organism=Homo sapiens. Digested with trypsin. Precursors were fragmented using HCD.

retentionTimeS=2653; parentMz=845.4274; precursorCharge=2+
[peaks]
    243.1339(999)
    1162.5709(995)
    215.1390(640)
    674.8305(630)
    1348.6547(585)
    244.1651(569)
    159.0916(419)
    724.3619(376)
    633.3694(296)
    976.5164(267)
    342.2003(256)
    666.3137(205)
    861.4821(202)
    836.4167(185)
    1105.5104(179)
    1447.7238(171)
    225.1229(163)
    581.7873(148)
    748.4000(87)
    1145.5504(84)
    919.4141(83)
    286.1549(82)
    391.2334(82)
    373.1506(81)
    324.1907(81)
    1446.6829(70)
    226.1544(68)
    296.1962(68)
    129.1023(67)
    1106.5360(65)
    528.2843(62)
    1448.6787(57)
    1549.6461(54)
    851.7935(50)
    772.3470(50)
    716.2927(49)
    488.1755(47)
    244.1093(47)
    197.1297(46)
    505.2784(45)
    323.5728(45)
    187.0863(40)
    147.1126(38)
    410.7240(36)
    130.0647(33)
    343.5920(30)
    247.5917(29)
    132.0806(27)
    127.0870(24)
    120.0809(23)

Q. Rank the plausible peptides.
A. ELVWGEDLDKNFPK (99%)

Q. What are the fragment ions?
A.
| m/z | ion |
|---|---|
| 243.1339 | b2 |
| 1162.5709 | y10 |
| 215.1390 | a2 |
| 674.8305 | y11(2+) |
| 1348.6547 | y11 |
| 244.1651 | y2 |
| 159.0916 | W immonium |
| 724.3619 | y12(2+) |
| 633.3694 | y5 |
| 976.5164 | y8 |
| 342.2003 | b3 |
| 666.3137 | y11-NH3(2+) |
| 861.4821 | y7 |
| 836.4167 | prec-H2O(2+) |
| 1447.7238 | y12 |
| 225.1229 | b2-H2O |
| 581.7873 | y10(2+) |
| 748.4000 | y6 |
| 1145.5504 | y10-NH3 |
| 286.1549 | int(VW) |
| 391.2334 | y3 |
| 373.1506 | int(WGE) |
| 324.1907 | b3-H2O |
| 1446.6829 | b12 |
| 226.1544 | y2-H2O |
| 129.1023 | y1-H2O |
| 528.2843 | b4 |
| 488.1755 | int(WGED) |
| 244.1093 | int(WG) |
| 505.2784 | y4 |
| 147.1126 | y1 |
| 120.0809 | F immonium |